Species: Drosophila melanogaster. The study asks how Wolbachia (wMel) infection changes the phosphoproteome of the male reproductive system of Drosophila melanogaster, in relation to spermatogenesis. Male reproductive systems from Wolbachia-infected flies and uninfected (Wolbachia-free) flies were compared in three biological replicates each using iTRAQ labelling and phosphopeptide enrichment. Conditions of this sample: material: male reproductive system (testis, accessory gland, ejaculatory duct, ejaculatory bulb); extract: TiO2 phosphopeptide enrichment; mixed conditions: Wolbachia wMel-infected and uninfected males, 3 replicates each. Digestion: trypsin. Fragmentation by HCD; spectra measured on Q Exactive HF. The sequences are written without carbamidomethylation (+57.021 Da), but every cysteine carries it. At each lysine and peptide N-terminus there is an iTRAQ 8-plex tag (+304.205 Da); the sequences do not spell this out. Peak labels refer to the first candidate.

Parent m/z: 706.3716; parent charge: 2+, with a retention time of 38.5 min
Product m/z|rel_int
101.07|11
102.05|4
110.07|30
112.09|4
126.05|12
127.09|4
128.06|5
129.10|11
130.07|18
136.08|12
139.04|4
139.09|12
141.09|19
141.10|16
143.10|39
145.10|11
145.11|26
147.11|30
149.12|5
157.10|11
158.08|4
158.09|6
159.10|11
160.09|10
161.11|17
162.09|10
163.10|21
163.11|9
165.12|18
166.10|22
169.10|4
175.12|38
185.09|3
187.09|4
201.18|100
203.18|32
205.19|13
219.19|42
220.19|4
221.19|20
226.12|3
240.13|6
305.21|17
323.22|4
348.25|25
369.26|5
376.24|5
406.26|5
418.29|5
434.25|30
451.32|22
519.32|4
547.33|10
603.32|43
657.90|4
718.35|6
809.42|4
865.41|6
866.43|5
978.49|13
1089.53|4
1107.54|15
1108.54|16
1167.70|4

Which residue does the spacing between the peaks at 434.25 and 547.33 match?
Taking the difference yields 113.08, in agreement with leucine or isoleucine (L/I), residue mass 113.08.

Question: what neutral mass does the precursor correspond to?
The value is 1410.729 Da, the product of (m/z − 1.00728) and 2.

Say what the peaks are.
y1 +R: 175.12
y6: 603.32
y7 +D: 718.35
y8 +F: 865.41
y9 +L: 978.49
b1 +E: 434.25
b2 +L: 547.33
b4 +FD: 809.42
y1-NH3: 158.09
a1: 406.26
imm E: 102.05
imm R-NH3: 112.09
cleaved tag: 305.21

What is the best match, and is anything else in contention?
ELFDGNASVR (90%)